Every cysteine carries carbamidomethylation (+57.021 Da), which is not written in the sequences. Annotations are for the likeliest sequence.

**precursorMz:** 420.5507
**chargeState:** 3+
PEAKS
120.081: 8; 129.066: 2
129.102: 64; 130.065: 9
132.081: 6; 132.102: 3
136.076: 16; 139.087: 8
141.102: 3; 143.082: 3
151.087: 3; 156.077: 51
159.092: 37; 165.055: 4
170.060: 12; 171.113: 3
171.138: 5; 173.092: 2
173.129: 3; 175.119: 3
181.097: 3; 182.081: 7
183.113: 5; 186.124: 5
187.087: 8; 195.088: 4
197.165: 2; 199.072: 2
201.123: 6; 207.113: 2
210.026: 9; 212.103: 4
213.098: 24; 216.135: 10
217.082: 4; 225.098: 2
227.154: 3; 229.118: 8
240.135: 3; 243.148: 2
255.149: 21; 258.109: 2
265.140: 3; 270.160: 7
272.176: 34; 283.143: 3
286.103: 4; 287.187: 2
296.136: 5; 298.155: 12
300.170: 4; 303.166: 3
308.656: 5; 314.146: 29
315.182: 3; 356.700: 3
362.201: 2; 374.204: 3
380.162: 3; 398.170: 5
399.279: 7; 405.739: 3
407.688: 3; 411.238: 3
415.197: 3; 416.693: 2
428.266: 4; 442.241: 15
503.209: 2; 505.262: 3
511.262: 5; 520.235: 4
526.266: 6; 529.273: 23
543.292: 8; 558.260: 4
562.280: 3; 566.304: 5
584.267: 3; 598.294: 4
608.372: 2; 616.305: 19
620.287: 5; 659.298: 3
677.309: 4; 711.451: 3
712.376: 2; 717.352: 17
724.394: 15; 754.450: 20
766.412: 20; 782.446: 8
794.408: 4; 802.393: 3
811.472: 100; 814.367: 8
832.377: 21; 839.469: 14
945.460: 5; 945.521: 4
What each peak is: 156.077: y1, 213.098: y2, 314.146: y3, 442.241: y4, 529.273: y5, 265.140: y5 2+, 616.305: y6, 308.656: y6 2+, 717.352: y7, 832.377: y8, 416.693: y8 2+, 945.460: y9, 315.182: b2, 428.266: b3, 543.292: b4, 195.088: y2-H2O, 296.136: y3-H2O, 511.262: y5-H2O, 598.294: y6-H2O, 814.367: y8-H2O, 407.688: y8-H2O 2+, 298.155: b2-NH3, 411.238: b3-NH3, 526.266: b4-NH3, 287.187: a2, 303.166: int SSK, 374.204: int SKTG, 415.197: int WID, 159.092: W immonium
Hits:
1. KWIDTSSKTGH (confidence 0.99)
Modifications: none | Chemical formula: C55H86N16O18 | Precursor error: -0.3 ppm | Explained intensity: 36% | Bonds covered: 9 of 10 | From protein: Large ribosomal subunit protein uL3 (rpl-3, P50880) | Position in protein: 363-373 | Organism: Caenorhabditis elegans | Termini: one end was not made by the enzyme | Residues the ladder does not order: K1-W2

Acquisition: Organism: Caenorhabditis elegans. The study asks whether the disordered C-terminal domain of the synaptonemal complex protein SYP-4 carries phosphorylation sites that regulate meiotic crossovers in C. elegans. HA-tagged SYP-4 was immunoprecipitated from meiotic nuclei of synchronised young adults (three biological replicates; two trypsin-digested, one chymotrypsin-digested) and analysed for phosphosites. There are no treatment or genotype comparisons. Experimental condition: strain: syp-4::ha(ie29); gfp::cosa-1(meIs8); genotype: HA-tagged SYP-4, GFP-tagged COSA-1; material: meiotic nuclei from germline; time: young adult (48 hours after L1); medium: peptone-enriched nematode growth medium with E. coli OP50; treatment: bait: anti-HA antibody (SYP-4::HA); extract: anti-HA immunoprecipitation, in-gel digestion. The proteins were cleaved with chymotrypsin.